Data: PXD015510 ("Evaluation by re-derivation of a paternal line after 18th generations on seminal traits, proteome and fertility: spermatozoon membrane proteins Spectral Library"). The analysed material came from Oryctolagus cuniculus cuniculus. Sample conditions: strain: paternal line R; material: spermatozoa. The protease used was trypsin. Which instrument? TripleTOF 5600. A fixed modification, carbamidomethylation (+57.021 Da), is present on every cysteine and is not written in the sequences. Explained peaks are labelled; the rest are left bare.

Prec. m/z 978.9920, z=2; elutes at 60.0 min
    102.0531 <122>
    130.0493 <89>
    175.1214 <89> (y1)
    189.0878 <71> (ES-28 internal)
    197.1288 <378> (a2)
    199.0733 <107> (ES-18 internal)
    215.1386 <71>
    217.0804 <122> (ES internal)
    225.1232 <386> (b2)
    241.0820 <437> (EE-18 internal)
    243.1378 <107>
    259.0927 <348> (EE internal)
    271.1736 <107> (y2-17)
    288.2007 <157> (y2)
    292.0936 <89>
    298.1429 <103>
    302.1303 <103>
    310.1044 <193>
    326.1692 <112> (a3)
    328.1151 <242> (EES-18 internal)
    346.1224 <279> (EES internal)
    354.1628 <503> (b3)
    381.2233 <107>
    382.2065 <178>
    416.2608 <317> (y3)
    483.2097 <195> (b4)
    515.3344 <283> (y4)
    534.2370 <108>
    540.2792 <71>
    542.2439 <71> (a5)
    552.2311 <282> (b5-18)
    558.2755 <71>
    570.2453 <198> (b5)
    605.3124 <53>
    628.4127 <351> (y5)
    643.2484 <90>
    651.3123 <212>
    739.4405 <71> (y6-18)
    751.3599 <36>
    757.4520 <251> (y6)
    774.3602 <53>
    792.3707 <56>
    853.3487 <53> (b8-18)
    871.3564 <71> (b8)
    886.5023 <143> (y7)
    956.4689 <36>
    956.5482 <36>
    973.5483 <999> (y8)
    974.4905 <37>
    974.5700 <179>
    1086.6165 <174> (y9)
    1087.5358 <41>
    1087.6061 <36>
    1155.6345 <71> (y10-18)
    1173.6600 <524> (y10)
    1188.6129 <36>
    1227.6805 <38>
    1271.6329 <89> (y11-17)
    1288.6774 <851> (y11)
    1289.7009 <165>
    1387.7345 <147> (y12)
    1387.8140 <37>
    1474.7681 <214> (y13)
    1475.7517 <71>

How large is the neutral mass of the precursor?
In daltons, 1955.969, from (m/z − 1.00728) × 2.

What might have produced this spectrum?
[-17.0265]-QLEESVDSLSEELVQLR, probability 99%

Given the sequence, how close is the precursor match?
Against the calculated m/z of 978.9917, the error is +0.3 ppm.

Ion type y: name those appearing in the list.
y1, y2, y3, y4, y5, y6, y7, y8, y9, y10, y11, y12 and y13.

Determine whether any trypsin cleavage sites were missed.
None present.

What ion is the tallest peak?
m/z 973.5483, ion y8, the last 8 residues (SEELVQLR), charge 1+.